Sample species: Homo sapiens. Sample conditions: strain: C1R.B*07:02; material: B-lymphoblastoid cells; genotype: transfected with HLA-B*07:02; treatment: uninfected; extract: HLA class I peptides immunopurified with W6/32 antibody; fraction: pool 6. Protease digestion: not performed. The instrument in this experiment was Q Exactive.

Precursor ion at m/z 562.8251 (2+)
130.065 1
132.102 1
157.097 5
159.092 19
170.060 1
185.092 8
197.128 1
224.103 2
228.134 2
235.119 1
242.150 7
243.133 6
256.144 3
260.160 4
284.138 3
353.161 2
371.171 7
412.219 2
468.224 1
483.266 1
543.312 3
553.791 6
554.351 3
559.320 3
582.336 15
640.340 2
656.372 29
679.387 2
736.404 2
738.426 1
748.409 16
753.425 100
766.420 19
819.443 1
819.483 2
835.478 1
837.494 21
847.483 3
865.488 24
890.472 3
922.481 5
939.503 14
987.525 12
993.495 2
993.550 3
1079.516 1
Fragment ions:
865.488  b9
837.494  a9
766.420  b8
748.409  b8-H2O
582.336  b6
242.150  y2-H2O
243.133  y2-NH3
260.160  y2
847.483  b9-H2O
543.312  y5
993.550  b10
412.219  PSVQ internal
679.387  b7
738.426  a8
132.102  y1
483.266  b5
Call: APRASVPSVQI
Confidence: very strong
Chemical formula: C49H85N15O15
Calculated monoisotopic mass: 1123.6350 Da
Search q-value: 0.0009
Protein: Transcriptional repressor p66-alpha (GATAD2A, Q86YP4)
Protein positions: 271-281
Protein's organism: Homo sapiens
Order not shown by the fragments: A1-S5